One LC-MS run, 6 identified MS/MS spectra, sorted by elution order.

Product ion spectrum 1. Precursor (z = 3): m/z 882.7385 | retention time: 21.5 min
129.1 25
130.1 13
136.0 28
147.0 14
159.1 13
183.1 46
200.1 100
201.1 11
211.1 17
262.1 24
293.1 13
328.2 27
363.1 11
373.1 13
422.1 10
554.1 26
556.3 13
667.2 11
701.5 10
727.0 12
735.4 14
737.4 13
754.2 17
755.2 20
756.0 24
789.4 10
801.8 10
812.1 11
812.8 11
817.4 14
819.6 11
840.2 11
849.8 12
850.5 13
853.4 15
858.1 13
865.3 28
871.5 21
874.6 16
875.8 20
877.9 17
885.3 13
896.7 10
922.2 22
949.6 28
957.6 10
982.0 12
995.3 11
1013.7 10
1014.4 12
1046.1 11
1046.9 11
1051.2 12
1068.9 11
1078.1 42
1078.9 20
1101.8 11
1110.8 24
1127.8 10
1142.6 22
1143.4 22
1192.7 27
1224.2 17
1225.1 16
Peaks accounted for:
  147.0 y1 +K
  262.1 y2 +D
  554.1 y4 +YE
  667.2 y5 +L
  754.2 y6 +S
  995.3 y8 +IQ
  755.2 y12(2+)
  812.1 y13(2+) +I
  875.8 y14(2+) +Q
  949.6 y15(2+) +M[Oxidation]
  1013.7 y16(2+) +Q
  1078.1 y17(2+) +E
  1142.6 y18(2+) +E
  1224.2 y19(2+) +Y
  200.1 b2 +AQ
  363.1 b3 +Y
  129.1 y1-H2O
  373.1 y3-H2O
  865.3 y7-NH3
  183.1 b2-NH3
  136.0 imm(Y)
Best candidate: AQYEEQM[Oxidation]QINRDEIQSLYEDK (firm, 99%)
Chemical formula: C111H172N30O43S | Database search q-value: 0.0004

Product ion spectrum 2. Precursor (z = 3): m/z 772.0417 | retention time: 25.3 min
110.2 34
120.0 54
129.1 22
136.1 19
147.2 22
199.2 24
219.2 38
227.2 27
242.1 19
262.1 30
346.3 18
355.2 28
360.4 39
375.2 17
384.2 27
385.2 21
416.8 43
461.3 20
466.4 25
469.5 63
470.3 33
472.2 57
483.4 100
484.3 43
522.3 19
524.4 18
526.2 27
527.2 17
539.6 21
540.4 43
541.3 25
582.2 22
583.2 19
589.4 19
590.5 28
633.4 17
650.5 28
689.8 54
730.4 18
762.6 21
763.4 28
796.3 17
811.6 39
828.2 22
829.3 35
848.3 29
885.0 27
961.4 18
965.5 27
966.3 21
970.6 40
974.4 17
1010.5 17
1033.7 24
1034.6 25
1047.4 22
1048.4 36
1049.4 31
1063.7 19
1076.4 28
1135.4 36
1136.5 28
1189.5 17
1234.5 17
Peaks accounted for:
  472.2 y4
  811.6 y14(2+)
  885.0 y15(2+) +F
  1063.7 y19(2+)
  375.2 y3 or b4
  961.4 b18-H2O(2+) or y17-H2O(2+)
  970.6 y17(2+) or b18(2+)
  120.0 imm(F)
  136.1 imm(Y)
Best candidate: TSGEGNFYYDVGAPLRDPSLR (firm, 99%)
Chemical formula: C102H152N28O34 | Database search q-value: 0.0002

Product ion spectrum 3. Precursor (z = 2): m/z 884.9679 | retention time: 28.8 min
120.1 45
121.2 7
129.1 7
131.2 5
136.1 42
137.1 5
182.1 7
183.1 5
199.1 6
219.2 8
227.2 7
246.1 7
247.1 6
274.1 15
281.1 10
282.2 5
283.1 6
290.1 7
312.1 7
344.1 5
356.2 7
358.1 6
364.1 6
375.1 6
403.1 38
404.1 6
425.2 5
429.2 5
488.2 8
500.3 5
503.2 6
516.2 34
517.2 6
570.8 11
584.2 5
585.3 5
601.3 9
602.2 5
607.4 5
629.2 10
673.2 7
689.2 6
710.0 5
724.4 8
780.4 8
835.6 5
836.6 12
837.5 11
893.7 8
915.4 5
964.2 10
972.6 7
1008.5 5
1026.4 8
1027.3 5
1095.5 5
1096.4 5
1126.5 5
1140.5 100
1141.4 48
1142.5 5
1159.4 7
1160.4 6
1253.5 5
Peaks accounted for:
  503.2 y4
  602.2 y5 +V
  673.2 y6 +A
  915.4 y8 +LE
  1140.5 y10 +PQ
  570.8 y10(2+)
  274.1 b2 +LC[Carbamidomethyl]
  403.1 b3 +E
  516.2 b4 +L
  629.2 b5 +L
  358.1 y3-NH3
  584.2 y5-H2O
  1026.4 y9-NH3
  488.2 a4
  601.3 a5
  404.1 b3 M+1
  517.2 b4 M+1
  1027.3 y9-NH3 M+1
  1141.4 y10 M+1
Best candidate: LC[Carbamidomethyl]ELLPQLEAVQEAR (firm, 99%)
Chemical formula: C76H129N21O25S | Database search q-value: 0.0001

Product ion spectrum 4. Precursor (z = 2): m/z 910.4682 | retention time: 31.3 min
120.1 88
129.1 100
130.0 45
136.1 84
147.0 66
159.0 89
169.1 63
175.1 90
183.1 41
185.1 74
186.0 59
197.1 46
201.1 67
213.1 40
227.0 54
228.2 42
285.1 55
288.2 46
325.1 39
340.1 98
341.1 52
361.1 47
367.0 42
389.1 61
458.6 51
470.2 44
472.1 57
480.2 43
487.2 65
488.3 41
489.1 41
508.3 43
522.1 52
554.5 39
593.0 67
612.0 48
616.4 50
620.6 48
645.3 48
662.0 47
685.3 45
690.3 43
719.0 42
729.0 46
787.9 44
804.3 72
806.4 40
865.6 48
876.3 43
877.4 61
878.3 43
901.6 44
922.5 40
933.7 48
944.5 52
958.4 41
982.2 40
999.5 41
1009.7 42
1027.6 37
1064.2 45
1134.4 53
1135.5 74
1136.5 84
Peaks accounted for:
  147.0 y1 +K
  389.1 y3 +EL
  876.3 y7
  285.1 b3 +IGN
  944.5 b9
  901.6 p-H2O(2+)
Best candidate: IGNMVSINDTLLC[Carbamidomethyl]ELK (good, 90%)
Chemical formula: C77H134N20O26S2 | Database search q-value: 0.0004

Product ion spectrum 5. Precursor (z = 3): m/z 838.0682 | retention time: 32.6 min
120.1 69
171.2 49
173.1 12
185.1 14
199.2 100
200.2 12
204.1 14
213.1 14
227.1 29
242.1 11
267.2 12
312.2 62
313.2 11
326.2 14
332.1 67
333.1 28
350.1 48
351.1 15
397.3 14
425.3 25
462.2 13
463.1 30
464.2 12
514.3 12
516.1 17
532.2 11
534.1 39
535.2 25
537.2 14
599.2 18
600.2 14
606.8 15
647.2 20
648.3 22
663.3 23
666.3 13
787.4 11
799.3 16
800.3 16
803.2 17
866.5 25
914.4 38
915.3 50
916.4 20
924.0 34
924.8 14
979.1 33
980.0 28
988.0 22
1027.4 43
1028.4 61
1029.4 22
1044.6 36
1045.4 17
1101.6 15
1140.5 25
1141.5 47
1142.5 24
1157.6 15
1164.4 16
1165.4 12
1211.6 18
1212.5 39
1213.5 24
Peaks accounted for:
  537.2 y4
  666.3 y5 +E
  803.2 y6 +H
  532.2 y8(2+) +EM
  1164.4 y9 +T
  787.4 y12(2+) +FMM
  866.5 y14(2+) +GT
  988.0 y16(2+) +QD
  1044.6 y17(2+) +L
  1157.6 y19(2+) +LL
  199.2 b2 +VV
  312.2 b3 +L
  425.3 b4 +L
  171.2 a2
  397.3 a4
  648.3 y10(2+) or y5-H2O
  924.0 y15(2+) or b16(2+)
  120.1 imm(F)
  1165.4 y9 M+1
Best candidate: VVLLLQDGTFMMTEMHEDQFK (firm, 99%)
Chemical formula: C111H174N26O34S3 | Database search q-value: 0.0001

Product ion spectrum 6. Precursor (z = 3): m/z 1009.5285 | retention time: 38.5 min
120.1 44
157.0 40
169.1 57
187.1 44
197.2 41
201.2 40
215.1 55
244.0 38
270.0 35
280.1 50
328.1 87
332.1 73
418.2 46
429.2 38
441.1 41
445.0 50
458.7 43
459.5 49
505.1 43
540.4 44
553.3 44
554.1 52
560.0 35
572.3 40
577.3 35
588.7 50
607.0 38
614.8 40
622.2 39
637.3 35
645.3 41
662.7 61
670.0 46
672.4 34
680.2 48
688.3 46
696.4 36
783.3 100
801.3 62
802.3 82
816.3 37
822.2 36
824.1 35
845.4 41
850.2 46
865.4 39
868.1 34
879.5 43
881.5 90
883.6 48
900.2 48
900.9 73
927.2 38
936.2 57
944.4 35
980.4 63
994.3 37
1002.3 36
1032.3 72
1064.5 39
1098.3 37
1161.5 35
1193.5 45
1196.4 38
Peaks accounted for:
  505.1 y5
  881.5 y9
  980.4 y10 +V
  332.1 b3 +AIF
  845.4 b7
  816.3 b15(2+)
  157.0 a2
  120.1 imm(F)
Best candidate: AIFLWDVNTLTALTASNNTVTTSSLTGSK (good, 90%)
Chemical formula: C133H216N34O46 | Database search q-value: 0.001

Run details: Species in the dataset: Drosophila melanogaster and Homo sapiens. The study identifies INTS13 germline variants in families with an oral-facial-digital ciliopathy and tests how they affect Integrator complex assembly. These runs are affinity pull-downs from nuclear extracts of S2 cells expressing tagged wild-type INTS13, the two patient-derived INTS13 variants, or INTS15, compared with control pull-downs, to identify co-purifying Integrator subunits. Experimental condition: strain: S2. The digestion used trypsin. The measurements were made on Orbitrap Fusion. The fragment scans are low resolution (about ±0.5 m/z).